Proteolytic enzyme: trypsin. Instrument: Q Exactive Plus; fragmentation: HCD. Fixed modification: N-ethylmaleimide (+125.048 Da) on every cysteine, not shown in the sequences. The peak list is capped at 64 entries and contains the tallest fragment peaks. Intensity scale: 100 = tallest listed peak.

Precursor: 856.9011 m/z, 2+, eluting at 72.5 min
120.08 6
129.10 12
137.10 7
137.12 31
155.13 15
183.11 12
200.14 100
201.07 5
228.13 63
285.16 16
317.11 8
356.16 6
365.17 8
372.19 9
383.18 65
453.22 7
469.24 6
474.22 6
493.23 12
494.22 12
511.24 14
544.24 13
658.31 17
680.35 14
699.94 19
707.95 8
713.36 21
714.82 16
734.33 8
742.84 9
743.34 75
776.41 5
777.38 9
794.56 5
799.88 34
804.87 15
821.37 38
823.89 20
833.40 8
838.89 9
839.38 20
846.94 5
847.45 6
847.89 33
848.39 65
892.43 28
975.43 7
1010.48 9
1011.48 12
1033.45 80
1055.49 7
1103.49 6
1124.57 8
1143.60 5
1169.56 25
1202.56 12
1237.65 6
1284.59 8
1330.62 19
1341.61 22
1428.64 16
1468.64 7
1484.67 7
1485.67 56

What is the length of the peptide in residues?
14 residues.

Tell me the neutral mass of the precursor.
(m/z − 1.00728) × 2 = 1711.788 Da.

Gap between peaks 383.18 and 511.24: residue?
That is a gap of 128.06, so it matches glutamine (Q) (residue mass 128.06).

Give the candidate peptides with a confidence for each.
NLGSGDK(+8)PDYFQCK(+8) 99%

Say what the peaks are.
200.14 a2, 1033.45 y7, 743.34 y12^2, 383.18 y2, 848.39 precursor-NH3^2, 228.13 b2, 1485.67 y12, 821.37 y5, 799.88 y13^2, 847.89 precursor-H2O^2, 137.12 y1-H2O, 892.43 b9, 1169.56 y8, 1341.61 y10, 1330.62 b12, 658.31 y4, 1428.64 y11, 714.82 y11^2, 285.16 b3, 155.13 y1, 511.24 y3, 680.35 b7, 544.24 b6, 494.22 y3-NH3, 493.23 y3-H2O, 1202.56 b11, 372.19 b4, 1284.59 y9, 365.17 y2-H2O, 317.11 internal GSGD, 734.33 y12-H2O^2, 1055.49 b10, 1468.64 y12-NH3, 120.08 imm. F

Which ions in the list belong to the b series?
b2, b3, b4, b6, b7, b9, b10, b11 and b12.

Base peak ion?
The ion at m/z 200.14 is a2, corresponding to the first 2 residues (NL), charge 1+, minus CO.

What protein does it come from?
Replication protein A 70 kDa DNA-binding subunit (RPA1, Q24492), residues 435 to 448.